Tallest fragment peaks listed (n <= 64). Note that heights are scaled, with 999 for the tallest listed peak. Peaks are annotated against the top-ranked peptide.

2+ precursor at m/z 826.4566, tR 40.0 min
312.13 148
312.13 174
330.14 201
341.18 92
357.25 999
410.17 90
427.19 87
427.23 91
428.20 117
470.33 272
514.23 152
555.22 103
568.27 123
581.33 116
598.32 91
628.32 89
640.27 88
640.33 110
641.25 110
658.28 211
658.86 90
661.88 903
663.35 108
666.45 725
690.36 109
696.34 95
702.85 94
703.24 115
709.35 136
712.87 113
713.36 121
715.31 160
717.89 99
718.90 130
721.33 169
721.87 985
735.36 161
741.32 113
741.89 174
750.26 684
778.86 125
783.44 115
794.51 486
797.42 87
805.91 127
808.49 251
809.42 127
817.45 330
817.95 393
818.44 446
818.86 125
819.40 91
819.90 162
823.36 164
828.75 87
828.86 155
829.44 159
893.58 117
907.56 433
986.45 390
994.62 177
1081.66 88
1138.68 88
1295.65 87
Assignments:
357.25	y3+
661.88	y13++
666.45	y6+
794.51	y7+
817.95	parent-NH3++
986.45	b11+
817.45	parent-H2O++
470.33	y4+
658.28	b8+
330.14	b4+
994.62	y9+
514.23	b6+
312.13	b4-H2O+
718.90	y14++
893.58	y8+
741.32	b9-H2O+
641.25	b8-NH3+
410.17	b5-NH3+
1081.66	y10+
640.27	b8-H2O+
1138.68	y11+
427.19	b5+
1295.65	b14+
Proposed peptide: AGSNPSGSTVQPVLPLK (prob. 99%)
Modified residues: none | Monoisotopic mass: 1650.8941 Da | Bonds covered: 11 of 16 | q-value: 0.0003 | Species: Phocaeicola dorei | Precursor neutral mass: 1650.899 Da | Residues the ladder does not order: A1-S3, P12-V13, P15-K17

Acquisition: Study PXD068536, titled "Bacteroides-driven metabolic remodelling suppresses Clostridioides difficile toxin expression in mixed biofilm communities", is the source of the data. The sample is from Phocaeicola dorei CL02T00C15. Sample conditions: strain: CL02T00C15; medium: SAB+ broth. The sample was digested using trypsin. Measured on timsTOF Pro.